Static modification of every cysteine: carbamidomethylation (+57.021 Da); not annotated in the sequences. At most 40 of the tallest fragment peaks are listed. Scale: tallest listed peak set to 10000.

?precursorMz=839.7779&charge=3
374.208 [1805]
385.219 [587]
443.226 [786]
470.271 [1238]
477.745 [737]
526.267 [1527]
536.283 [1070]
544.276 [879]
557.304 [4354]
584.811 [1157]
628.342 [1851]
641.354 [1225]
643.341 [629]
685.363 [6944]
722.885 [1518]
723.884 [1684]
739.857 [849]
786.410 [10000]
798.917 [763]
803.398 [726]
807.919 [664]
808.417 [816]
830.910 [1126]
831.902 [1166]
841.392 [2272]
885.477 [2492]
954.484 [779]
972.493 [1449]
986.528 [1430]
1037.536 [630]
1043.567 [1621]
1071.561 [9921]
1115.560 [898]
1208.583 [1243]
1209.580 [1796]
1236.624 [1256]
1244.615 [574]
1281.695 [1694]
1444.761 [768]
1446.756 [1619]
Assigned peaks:
374.208: internal PLY
443.226: y4-NH3
477.745: b10-H2O^2
536.283: b11^2
557.304: y5
584.811: b12^2
628.342: y6
641.354: b13^2
685.363: y7
722.885: b14^2
723.884: y14^2
786.410: y8
807.919: b16-H2O^2
808.417: b16-NH3^2
885.477: y9
954.484: b10-H2O
972.493: b10
986.528: y10
1043.567: a11
1071.561: b11
1236.624: y12
1281.695: b13
1444.761: b14
1446.756: y14
What it could be:
- MAGIRPTGSTVPLYSTVTGAPIDGR (90%)
Calculated mass: 2516.3057 Da; Bond coverage: 11 of 24; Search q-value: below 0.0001; Taxon: Myxococcus xanthus; Precursor neutral mass: 2516.312 Da

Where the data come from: The biological material was derived from Myxococcus xanthus DK 1622. Conditions of this sample: strain: DK1622 background; material: cells. Digest: trypsin. Data were collected with HCD fragmentation on Orbitrap Exploris 480.